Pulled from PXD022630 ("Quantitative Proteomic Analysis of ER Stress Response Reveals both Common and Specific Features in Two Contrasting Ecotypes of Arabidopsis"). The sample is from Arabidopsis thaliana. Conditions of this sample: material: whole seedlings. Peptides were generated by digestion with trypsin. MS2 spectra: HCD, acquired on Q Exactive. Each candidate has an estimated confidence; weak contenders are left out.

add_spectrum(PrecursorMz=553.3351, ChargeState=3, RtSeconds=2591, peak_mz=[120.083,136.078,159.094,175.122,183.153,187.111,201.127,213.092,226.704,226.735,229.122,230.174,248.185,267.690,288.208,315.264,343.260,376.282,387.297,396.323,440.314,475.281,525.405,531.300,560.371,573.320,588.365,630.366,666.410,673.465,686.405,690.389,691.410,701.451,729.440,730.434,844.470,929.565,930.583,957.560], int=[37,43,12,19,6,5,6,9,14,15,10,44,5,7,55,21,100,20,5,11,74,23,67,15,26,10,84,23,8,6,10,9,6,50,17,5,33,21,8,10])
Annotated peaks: y1+ +R (175.122), y2+ +I (288.208), y4+ +QD (531.300), y5+ +V (630.366), y6+ +V (729.440), y7+ +D (844.470), y8+ +I (957.560), b3+ +(tmt)-TSG (475.281), b4+ +L (588.365), b5+ +I (701.451), b7+ +ID (929.565), a4+ (560.371), a5+ (673.465), cleaved tag (230.174), y6+ M+1 (730.434), b7+ M+1 (930.583)
Proposed peptides: {"(tmt)-TSGLIIDVVQDIR": 0.99}
Formula: C70[13C]4H129N18[15N]O23
Calculated monoisotopic mass: 1656.9613 Da
Precursor error: +13.3 ppm
Share of listed intensity explained: 46%
Bonds covered: 9 of 12
Measured neutral mass: 1656.983 Da
Order not shown by the fragments: T1-G3, Q10-D11